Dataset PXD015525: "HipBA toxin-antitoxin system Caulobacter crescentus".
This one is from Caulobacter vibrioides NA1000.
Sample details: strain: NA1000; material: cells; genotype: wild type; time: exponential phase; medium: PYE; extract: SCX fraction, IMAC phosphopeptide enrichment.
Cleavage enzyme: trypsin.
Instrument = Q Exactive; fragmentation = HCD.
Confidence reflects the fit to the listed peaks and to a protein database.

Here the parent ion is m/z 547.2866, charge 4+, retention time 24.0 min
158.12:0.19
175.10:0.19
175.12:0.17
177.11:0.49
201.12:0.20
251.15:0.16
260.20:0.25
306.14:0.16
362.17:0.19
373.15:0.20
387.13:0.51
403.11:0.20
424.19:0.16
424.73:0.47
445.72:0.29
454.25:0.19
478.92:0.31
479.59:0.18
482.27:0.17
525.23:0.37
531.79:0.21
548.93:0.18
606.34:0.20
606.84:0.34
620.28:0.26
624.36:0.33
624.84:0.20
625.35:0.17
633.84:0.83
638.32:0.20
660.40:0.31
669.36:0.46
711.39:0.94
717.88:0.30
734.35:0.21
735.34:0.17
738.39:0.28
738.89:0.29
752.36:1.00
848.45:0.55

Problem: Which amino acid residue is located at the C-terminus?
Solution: R, arginine.

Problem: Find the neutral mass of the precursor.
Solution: 2185.117 Da, where the mass equals 4 times (m/z − 1.00728).

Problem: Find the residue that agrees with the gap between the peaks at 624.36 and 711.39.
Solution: It works out to 87.03, which fits serine (S) (residue mass 87.03).

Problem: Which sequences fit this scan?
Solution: TPYYINPAGFTIHSAVHAAR, very high

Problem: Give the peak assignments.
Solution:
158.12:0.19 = ?
175.10:0.19 = ?
175.12:0.17 = y_1
177.11:0.49 = ?
201.12:0.20 = ?
251.15:0.16 = IH internal
260.20:0.25 = ?
306.14:0.16 = GFT internal
362.17:0.19 = b_3
373.15:0.20 = ?
387.13:0.51 = ?
403.11:0.20 = ?
424.19:0.16 = PYY internal
424.73:0.47 = y_8^2+
445.72:0.29 = ?
454.25:0.19 = y_4
478.92:0.31 = y_14^3+
479.59:0.18 = ?
482.27:0.17 = ?
525.23:0.37 = b_4
531.79:0.21 = y_10^2+
548.93:0.18 = ?
606.34:0.20 = ?
606.84:0.34 = ?
620.28:0.26 = ?
624.36:0.33 = y_6
624.84:0.20 = y_12-H2O^2+
625.35:0.17 = ?
633.84:0.83 = y_12^2+
638.32:0.20 = b_5
660.40:0.31 = ?
669.36:0.46 = y_13^2+
711.39:0.94 = y_7
717.88:0.30 = y_14^2+
734.35:0.21 = b_6-H2O
735.34:0.17 = ?
738.39:0.28 = ?
738.89:0.29 = ?
752.36:1.00 = b_6
848.45:0.55 = y_8

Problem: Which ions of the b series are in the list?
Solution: b3, b4, b5 and b6.

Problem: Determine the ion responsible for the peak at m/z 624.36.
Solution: The ion y_6 gives the peak at m/z 624.36; it corresponds to the last 6 residues (AVHAAR), charge 1+.